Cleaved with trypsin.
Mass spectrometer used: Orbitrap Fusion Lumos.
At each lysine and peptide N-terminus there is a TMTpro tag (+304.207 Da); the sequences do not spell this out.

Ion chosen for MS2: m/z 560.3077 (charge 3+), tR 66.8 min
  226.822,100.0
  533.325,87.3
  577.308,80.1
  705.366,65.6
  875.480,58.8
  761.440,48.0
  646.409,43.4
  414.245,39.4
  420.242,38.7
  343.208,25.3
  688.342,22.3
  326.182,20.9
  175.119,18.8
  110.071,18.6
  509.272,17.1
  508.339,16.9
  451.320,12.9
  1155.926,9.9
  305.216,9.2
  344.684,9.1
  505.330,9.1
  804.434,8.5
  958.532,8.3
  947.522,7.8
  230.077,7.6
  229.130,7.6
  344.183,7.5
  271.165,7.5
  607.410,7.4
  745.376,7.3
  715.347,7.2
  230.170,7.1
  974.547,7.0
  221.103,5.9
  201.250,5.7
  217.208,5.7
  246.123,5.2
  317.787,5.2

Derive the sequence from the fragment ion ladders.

The precursor, m/z 560.3077 with charge state 3+, has neutral mass 1677.901 Da.

y fragments, read from the C-terminus, starting with one water and one proton (19.018):
y1 175.119: +156.101 = R
y3 343.208: +168.089 = a gap, perhaps A + P
y4 414.245: +71.037 = A
y5 577.308: +163.063 = Y
y6 705.366: +128.058 = Q
y7 804.434: +99.068 = V
Going from the last y ion to the whole peptide (MH+): 874.47 = a gap that this step does not resolve

Series: b; read from: N-terminus; start: a proton (1.007):
b1 420.242: +419.235 = D with the terminal +304.21
b2 533.325: +113.083 = L/I
b3 646.409: +113.084 = L/I
b4 761.440: +115.031 = D
b5 875.480: +114.040 = N
b6 974.547: +99.067 = V

The steps fix DLLDNVQYA[168.089]R, where a mass stands for residues that they leave open. Leu and Ile weigh the same, so both are written L.

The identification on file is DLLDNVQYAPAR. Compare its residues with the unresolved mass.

PA weighs 168.090, for the gap of 168.089.
The whole peptide comes to 1677.901 Da, against 1677.901 measured.

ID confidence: 99%
Matched peaks: 533.325: b2; 577.308: y5; 705.366: y6; 875.480: b5; 761.440: b4; 646.409: b3; 414.245: y4; 420.242: b1; 343.208: y3; 688.342: y6-NH3; 326.182: y3-NH3; 175.119: y1; 305.216: intact tag; 505.330: a2; 804.434: y7; 230.077: DN internal; 229.130: y2-NH3; 974.547: b6